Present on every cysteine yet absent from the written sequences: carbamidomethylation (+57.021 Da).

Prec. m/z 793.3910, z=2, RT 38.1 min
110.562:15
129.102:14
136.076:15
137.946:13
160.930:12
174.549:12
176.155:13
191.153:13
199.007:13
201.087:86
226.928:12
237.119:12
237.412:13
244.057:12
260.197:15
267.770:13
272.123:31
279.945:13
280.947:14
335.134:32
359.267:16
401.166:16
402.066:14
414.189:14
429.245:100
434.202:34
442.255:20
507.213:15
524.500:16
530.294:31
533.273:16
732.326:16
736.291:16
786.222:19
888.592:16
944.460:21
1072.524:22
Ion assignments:
129.102 → y1-H2O
201.087 → b2
272.123 → b3
401.166 → b4
429.245 → y4
530.294 → y5
944.460 → y9
1072.524 → y10
Proposed peptide: AEAEIQEDAVTPGQK 99%
PTMs: none; Chemical formula: C66H108N18O27; Precursor mass error: +2.7 ppm; Bonds covered: 7 of 14; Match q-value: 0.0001; Taxon: Sparus aurata

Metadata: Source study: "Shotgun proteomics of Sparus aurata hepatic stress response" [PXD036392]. Taxon: Sparus aurata. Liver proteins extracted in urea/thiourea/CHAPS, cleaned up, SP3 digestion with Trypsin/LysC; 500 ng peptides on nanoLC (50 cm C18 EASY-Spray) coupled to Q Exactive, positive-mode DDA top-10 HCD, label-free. Sample conditions: material: liver; trial: net handling; time: 45 days. Cleavage enzyme: trypsin. Tandem mass spectra were obtained on Q Exactive.